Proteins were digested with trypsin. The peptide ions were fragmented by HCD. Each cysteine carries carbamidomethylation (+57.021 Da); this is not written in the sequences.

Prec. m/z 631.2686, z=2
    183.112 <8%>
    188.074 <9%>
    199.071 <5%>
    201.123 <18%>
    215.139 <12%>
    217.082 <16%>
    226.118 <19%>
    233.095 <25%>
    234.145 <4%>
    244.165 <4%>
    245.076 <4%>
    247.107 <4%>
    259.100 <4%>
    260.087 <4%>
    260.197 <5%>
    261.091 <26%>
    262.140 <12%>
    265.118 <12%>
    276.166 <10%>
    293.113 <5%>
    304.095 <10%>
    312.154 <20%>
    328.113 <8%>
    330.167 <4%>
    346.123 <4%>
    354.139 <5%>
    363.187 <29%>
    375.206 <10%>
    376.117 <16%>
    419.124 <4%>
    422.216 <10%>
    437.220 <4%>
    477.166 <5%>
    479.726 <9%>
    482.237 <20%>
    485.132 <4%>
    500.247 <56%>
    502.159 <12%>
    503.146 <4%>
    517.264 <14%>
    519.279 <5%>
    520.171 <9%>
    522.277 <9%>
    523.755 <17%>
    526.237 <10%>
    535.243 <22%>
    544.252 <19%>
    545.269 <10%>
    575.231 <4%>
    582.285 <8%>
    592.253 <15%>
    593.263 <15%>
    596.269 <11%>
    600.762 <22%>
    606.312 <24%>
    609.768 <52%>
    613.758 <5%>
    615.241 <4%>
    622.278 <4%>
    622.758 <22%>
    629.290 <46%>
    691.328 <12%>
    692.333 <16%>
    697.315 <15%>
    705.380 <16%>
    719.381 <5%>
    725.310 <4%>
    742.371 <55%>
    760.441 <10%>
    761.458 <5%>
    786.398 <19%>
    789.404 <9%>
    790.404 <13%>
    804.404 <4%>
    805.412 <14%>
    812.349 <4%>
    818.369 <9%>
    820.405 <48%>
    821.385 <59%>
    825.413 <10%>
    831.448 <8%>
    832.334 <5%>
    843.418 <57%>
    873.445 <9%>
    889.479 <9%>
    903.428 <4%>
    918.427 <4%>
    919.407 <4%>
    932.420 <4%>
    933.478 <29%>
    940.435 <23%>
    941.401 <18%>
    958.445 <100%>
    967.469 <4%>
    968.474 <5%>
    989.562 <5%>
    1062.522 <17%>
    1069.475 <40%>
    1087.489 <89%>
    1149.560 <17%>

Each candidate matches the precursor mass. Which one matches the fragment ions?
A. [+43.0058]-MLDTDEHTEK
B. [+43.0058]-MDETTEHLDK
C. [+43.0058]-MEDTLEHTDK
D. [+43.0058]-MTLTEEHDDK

Option C, [+43.0058]-MEDTLEHTDK.

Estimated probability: 99%
Peak assignments: int. DT-H2O 199.071; int. TL 215.139; int. DT 217.082; int. ED 245.076; y2 262.140; b2 304.095; int. DTL-H2O 312.154; int. EDT-H2O 328.113; int. DTL 330.167; int. EDT 346.123; int. HTD 354.139; y3 363.187; b3 419.124; y7(2+) 422.216; y8(2+) 479.726; y4-H2O 482.237; y4 500.247; b4-H2O 502.159; b4 520.171; y9-H2O(2+) 535.243; y9(2+) 544.252; b5-H2O 615.241; parent-NH3(2+) 622.758; y5 629.290; y6 742.371; y7-H2O 825.413; y7 843.418; y8-H2O 940.435; y8 958.445; y9-H2O 1069.475; y9 1087.489